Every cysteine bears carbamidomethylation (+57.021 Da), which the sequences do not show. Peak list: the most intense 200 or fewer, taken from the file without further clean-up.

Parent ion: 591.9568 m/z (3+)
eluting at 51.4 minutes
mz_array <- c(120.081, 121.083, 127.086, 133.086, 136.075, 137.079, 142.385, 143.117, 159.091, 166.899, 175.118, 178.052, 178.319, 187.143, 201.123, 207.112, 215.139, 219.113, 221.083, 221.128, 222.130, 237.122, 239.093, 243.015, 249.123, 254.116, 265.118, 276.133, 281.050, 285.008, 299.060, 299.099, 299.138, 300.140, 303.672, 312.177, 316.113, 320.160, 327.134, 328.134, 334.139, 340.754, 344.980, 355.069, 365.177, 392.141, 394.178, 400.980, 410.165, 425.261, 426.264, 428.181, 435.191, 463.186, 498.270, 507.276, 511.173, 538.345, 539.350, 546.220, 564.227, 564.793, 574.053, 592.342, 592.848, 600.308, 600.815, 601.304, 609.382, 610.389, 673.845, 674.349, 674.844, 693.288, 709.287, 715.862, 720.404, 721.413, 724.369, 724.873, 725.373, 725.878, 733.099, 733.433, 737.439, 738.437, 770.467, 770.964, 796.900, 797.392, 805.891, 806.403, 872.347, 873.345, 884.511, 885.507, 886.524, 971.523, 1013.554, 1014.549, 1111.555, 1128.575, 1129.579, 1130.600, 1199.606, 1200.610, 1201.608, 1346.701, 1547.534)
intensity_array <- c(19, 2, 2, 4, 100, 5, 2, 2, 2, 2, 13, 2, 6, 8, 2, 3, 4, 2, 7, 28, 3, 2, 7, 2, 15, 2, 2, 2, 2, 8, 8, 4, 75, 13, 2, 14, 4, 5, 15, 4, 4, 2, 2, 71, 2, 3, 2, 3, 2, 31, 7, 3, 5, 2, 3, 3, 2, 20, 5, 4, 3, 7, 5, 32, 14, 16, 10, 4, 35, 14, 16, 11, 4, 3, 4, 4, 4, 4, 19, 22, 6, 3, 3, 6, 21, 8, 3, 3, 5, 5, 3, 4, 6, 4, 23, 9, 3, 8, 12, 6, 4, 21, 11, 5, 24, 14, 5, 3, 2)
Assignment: YYTFADEFQAILHR
Confidence: 99%
Modified residues: none; Chemical formula: C84H116N20O23; Theoretical neutral mass: 1772.8522 Da; Mass error: -2.1 ppm; Explained intensity: 72%; Backbone bonds with an ion: 13 of 13; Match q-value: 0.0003; Neutral mass: 1772.849 Da; Order not shown by the fragments: none
What each peak is: imm. F 120.081, imm. F isotope 121.083, imm. Y 136.075, imm. Y isotope 137.079, y1 175.118, int(FA) 219.113, int(TF-28) 221.128, int(TF-28) isotope 222.130, int(YT-28) 237.122, int(TF) 249.123, int(YT) 265.118, int(FQ) 276.133, a2 299.138, a2 isotope 300.140, y2 312.177, int(ADE) 316.113, int(TFA) 320.160, b2 327.134, b2 isotope 328.134, int(FAD) 334.139, b3-18 410.165, y3 425.261, y3 isotope 426.264, b3 428.181, y8-18^2 498.270, y8^2 507.276, y4 538.345, y4 isotope 539.350, y9^2 564.793, y10^2 600.308, y10^2 isotope 600.815, y5 609.382, y5 isotope 610.389, y11^2 673.845, y11^2 isotope 674.349, y12-17^2 715.862, y6-17 720.404, y12^2 724.369, y12^2 isotope 724.873, y12^2 2nd isotope 725.373, y12^2 3rd isotope 725.878, y6 737.439, y6 isotope 738.437, y13-18^2 796.900, y13-17^2 797.392, y13^2 805.891, b7-18 872.347, b7-18 isotope 873.345, y7 884.511, y7 isotope 885.507, y8 1013.554, y8 isotope 1014.549, y9-17 1111.555, y9 1128.575, y9 isotope 1129.579, y10 1199.606, y10 isotope 1200.610, y10 2nd isotope 1201.608, y11 1346.701

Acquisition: Proteins were cut into peptides with trypsin. Data were collected with HCD fragmentation on LTQ Orbitrap Elite.